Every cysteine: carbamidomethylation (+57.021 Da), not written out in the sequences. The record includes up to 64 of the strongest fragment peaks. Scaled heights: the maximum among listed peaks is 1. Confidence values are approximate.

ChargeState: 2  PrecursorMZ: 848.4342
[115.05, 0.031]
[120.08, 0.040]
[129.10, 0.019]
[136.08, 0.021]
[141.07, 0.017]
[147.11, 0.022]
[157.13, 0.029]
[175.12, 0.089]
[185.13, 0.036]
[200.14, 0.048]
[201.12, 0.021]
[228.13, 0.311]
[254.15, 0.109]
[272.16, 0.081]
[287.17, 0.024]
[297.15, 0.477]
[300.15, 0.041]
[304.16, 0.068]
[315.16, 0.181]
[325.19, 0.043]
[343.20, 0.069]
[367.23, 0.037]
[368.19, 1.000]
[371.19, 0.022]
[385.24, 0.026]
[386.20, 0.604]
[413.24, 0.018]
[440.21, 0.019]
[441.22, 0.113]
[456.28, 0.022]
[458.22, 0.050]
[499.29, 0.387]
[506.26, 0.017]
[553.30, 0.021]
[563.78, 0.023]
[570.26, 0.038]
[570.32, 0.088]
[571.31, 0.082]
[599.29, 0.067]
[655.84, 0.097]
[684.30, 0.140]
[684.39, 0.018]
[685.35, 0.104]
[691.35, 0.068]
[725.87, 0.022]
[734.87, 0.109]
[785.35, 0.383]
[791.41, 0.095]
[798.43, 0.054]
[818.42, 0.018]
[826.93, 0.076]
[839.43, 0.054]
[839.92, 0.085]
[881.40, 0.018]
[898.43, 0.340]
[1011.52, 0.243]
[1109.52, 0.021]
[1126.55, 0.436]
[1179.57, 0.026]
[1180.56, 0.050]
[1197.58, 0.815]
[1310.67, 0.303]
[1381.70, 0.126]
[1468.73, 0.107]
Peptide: [+43.0058]-ALSAIADLLTNEHER
Confidence: very strong, 99%
Mods: carbamylation on the N-terminus; Calculated mass: 1694.8588 Da; Precursor mass error: -2.9 ppm; Explained intensity: 94%; Cleavages seen: 14 of 14; Measured neutral mass: 1694.854 Da
Peak annotations: [(115.05, "b1"), (157.13, "internal-AI-CO"), (175.12, "y1"), (185.13, "internal-AI"), (200.14, "a2"), (201.12, "internal-LS"), (228.13, "b2"), (254.15, "internal-LSA-H2O"), (272.16, "internal-LSA"), (287.17, "a3"), (297.15, "b3-H2O"), (300.15, "internal-IAD"), (304.16, "y2"), (315.16, "b3"), (343.20, "internal-SAIA"), (368.19, "b4-H2O"), (371.19, "internal-AIAD"), (385.24, "internal-LSAI"), (386.20, "b4"), (413.24, "internal-IADL"), (441.22, "y3"), (458.22, "internal-LTNE"), (499.29, "b5"), (506.26, "y8 2+"), (563.78, "y9 2+"), (570.26, "y4"), (570.32, "b6"), (599.29, "y10 2+"), (655.84, "y11 2+"), (684.30, "y5"), (685.35, "b7"), (691.35, "y12 2+"), (725.87, "y13-H2O 2+"), (734.87, "y13 2+"), (785.35, "y6"), (791.41, "y14 2+"), (798.43, "b8"), (839.43, "parent-H2O 2+"), (839.92, "parent-NH3 2+"), (881.40, "y7-NH3"), (898.43, "y7"), (1011.52, "y8"), (1109.52, "y9-NH3"), (1126.55, "y9"), (1179.57, "y10-H2O"), (1180.56, "y10-NH3"), (1197.58, "y10"), (1310.67, "y11"), (1381.70, "y12"), (1468.73, "y13")]

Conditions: The biological source of the sample is Homo sapiens. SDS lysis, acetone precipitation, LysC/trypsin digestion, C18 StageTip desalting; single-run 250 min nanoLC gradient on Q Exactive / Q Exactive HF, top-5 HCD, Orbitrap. The sample: material: cell line; strain: 59M. Digestion of the proteins employed trypsin. Fragmentation by HCD.